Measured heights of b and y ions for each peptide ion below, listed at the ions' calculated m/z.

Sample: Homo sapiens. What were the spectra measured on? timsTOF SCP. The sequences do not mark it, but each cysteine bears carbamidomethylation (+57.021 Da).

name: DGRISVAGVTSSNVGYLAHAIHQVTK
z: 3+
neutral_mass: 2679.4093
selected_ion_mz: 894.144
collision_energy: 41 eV
msms:
  - [329.157, 53, "b3"]
  - [378.704, 70, "b8++"]
  - [502.785, 100, "y9++"]
  - [529.273, 45, "b5"]
  - [612.346, 86, "y5"]
  - [622.815, 79, "b13++"]
  - [669.370, 92, "y12++"]
  - [672.349, 77, "b14++"]
  - [725.430, 58, "y6"]
  - [756.400, 88, "b8"]
  - [796.468, 72, "y7"]
  - [838.934, 92, "b17++"]
  - [855.468, 65, "b9"]
  - [933.526, 50, "y8"]
  - [1004.564, 21, "y9"]
  - [1103.572, 64, "b22++"]
  - [1117.648, 83, "y10"]
  - [1120.095, 60, "y22++"]

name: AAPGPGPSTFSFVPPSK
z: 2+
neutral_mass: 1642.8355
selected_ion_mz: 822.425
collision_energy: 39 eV
msms:
  - [331.198, 13, "y3"]
  - [428.250, 100, "y4"]
  - [451.230, 12, "b6"]
  - [527.319, 19, "y5"]
  - [635.315, 1, "b8"]
  - [674.387, 9, "y6"]
  - [736.362, 12, "b9"]
  - [761.419, 7, "y7"]
  - [908.488, 16, "y8"]
  - [1009.535, 10, "y9"]
  - [1096.567, 11, "y10"]
  - [1193.620, 10, "y11"]
  - [1216.600, 14, "b13"]
  - [1250.642, 5, "y12"]
  - [1347.694, 3, "y13"]

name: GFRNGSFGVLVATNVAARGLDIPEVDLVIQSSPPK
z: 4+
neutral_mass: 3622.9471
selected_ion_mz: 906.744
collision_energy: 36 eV
msms:
  - [341.218, 87, "y3"]
  - [428.250, 52, "y4"]
  - [567.806, 42, "b11++"]
  - [704.888, 93, "y13++"]
  - [756.425, 41, "y7"]
  - [760.404, 71, "b15++"]
  - [795.923, 44, "b16++"]
  - [831.442, 6, "b17++"]
  - [855.493, 14, "y8"]
  - [922.453, 50, "b9"]
  - [994.545, 39, "b20++"]
  - [1052.058, 100, "b21++"]
  - [1108.600, 44, "b22++"]
  - [1295.216, 60, "y25++"]

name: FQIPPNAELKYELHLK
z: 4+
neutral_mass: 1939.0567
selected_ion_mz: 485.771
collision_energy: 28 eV
msms:
  - [260.197, 37, "y2"]
  - [276.134, 56, "b2"]
  - [389.218, 40, "b3"]
  - [397.256, 82, "y3"]
  - [465.774, 69, "y7++"]
  - [486.271, 33, "b4"]
  - [510.340, 42, "y4"]
  - [583.324, 64, "b5"]
  - [639.382, 30, "y5"]
  - [697.367, 23, "b6"]
  - [727.904, 58, "y12++"]
  - [776.430, 71, "y13++"]
  - [802.446, 41, "y6"]
  - [930.541, 100, "y7"]
  - [1043.625, 43, "y8"]